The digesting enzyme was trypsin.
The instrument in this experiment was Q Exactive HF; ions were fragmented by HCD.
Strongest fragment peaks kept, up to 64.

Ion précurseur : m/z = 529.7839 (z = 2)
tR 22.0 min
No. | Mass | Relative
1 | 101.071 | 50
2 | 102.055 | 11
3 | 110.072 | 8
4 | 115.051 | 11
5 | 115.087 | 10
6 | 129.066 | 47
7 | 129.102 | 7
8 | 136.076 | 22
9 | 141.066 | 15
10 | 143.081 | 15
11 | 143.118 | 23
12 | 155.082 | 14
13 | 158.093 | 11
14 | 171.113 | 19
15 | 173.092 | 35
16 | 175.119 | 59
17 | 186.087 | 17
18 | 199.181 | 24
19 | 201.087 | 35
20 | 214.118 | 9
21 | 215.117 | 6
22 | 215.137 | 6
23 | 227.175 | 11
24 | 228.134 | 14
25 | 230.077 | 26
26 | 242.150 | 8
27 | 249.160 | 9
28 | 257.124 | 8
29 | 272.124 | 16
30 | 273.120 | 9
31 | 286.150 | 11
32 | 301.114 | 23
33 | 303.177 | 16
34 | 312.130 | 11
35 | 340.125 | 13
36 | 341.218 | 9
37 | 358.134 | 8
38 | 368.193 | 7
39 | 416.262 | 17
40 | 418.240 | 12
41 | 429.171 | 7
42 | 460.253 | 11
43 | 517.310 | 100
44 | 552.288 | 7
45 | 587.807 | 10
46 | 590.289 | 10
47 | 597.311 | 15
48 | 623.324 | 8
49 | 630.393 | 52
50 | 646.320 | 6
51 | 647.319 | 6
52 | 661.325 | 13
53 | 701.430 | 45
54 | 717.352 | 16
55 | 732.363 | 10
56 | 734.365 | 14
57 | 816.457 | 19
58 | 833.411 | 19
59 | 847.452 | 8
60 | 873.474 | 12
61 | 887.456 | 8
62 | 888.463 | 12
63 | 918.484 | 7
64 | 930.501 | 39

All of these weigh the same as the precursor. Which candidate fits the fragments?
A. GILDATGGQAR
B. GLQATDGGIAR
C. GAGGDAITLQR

GAGGDAITLQR, listed as C. b and y ion matches: 3 for A, 4 for B and 13 for C.

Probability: 99%
Identified fragments: 175.119 is y1 +R | 303.177 is y2 +Q | 416.262 is y3 +L | 517.310 is y4 +T | 630.393 is y5 +I | 701.430 is y6 +A | 816.457 is y7 +D | 873.474 is y8 +G | 930.501 is y9 +G | 129.066 is b2 +GA | 186.087 is b3 +G | 358.134 is b5 +GD | 429.171 is b6 +A | 286.150 is y2-NH3 | 340.125 is b5-H2O | 101.071 is a2 | 158.093 is a3 | 115.051 is int(GG) | 215.137 is int(IT) | 230.077 is int(GGD) | 242.150 is int(LQ) | 301.114 is int(AGGD)